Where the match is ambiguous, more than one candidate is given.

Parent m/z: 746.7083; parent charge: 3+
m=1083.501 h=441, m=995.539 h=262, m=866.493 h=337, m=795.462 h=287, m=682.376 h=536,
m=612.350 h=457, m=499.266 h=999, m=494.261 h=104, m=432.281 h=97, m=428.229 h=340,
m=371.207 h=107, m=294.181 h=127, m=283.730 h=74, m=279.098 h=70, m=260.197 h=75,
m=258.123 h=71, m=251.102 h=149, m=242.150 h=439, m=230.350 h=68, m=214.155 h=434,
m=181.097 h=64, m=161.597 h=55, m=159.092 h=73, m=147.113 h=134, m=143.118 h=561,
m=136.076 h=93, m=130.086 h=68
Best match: (+57.02)-LAWALIEDNC(+57.02)EALSYTAIK [75%]; or something else [25%]
Observed mass: 2237.103 Da
Annotation:
m=1083.501 h=441 (unknown), m=995.539 h=262 (y9), m=866.493 h=337 (y8), m=795.462 h=287 (y7), m=682.376 h=536 (y6),
m=612.350 h=457 (b5), m=499.266 h=999 (b4), m=494.261 h=104 (unknown), m=432.281 h=97 (y4), m=428.229 h=340 (b3),
m=371.207 h=107 (internal WAL), m=294.181 h=127 (unknown), m=283.730 h=74 (unknown), m=279.098 h=70 (unknown), m=260.197 h=75 (y2),
m=258.123 h=71 (internal AW), m=251.102 h=149 (internal SY), m=242.150 h=439 (b2), m=230.350 h=68 (unknown), m=214.155 h=434 (a2),
m=181.097 h=64 (unknown), m=161.597 h=55 (unknown), m=159.092 h=73 (imm(W)), m=147.113 h=134 (y1), m=143.118 h=561 (a1),
m=136.076 h=93 (imm(Y)), m=130.086 h=68 (y1-NH3)

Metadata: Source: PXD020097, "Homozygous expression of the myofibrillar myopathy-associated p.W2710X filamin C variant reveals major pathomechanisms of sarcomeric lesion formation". The origin of the sample is Mus musculus. Sample details: material: soleus muscle fiber sarcoplasm, laser-microdissected; extract: tryptic digest. For digestion, trypsin was used. The experiment used Q Exactive as its mass spectrometer.